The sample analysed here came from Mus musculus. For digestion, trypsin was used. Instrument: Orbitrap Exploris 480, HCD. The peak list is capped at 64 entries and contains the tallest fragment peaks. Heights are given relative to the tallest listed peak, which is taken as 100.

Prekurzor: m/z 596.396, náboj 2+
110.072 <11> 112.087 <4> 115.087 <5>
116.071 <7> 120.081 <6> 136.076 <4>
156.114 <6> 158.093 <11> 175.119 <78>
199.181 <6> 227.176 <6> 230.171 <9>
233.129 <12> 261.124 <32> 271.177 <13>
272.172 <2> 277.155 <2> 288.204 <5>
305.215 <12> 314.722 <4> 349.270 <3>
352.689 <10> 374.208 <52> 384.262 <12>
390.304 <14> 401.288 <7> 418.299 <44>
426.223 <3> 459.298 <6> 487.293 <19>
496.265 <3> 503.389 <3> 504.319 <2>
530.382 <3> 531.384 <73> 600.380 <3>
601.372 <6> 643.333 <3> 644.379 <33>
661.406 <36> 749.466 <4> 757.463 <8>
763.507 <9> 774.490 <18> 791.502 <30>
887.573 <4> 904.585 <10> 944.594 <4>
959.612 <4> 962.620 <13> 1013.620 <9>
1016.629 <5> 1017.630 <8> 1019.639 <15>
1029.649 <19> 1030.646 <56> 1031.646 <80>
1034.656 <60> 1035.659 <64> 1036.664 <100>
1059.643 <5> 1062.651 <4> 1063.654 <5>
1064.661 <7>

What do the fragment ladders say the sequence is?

The precursor's neutral mass is 1190.777 Da, given m/z 596.396 and charge 2+.

y series from the C-terminal end, starting value H2O + H+ (19.018):
y1 175.119: +156.101 = R
y2 288.204: +113.085 = L/I
y3 401.288: +113.084 = L/I
y5 661.406: +260.118 = a gap that could be L/I + M(+15.99), or P + Y
y6 774.490: +113.084 = L/I
Gap from the last y ion to MH+: 417.29 = L/I with the terminal +304.21

b ladder, read from the N-terminal end, beginning with a proton (1.007):
b1 418.299: +417.292 = L/I with the terminal +304.21
b2 531.384: +113.085 = L/I
b4 791.502: +260.118 = a gap that could be L/I + M(+15.99), or P + Y
b5 904.585: +113.083 = L/I
How far from the last b ion to MH+ minus water? 269.19 = a gap that could be L/I + R

These steps get as far as (tmtpro)-LL{260.118}LLR, leaving the gaps open. Each L may be isoleucine.

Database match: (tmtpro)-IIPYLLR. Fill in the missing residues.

PY weighs 260.116, for the gap of 260.118.
Peptide mass: 1190.771 Da (calculated).

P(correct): 0.98
Peak assignments: 175.119 y1 | 531.384 b2 | 374.208 IPY internal | 418.299 b1 | 661.406 y5 | 644.379 y5-NH3 | 791.502 b4 | 487.293 IPYL internal | 774.490 y6 | 390.304 a1 | 271.177 y2-NH3 | 384.262 y3-NH3 | 305.215 intact tag | 158.093 y1-NH3 | 904.585 b5 | 763.507 a4 | 757.463 y6-NH3 | 401.288 y3 | 288.204 y2 | 136.076 Y immonium | 112.087 R-NH3 immonium | 503.389 a2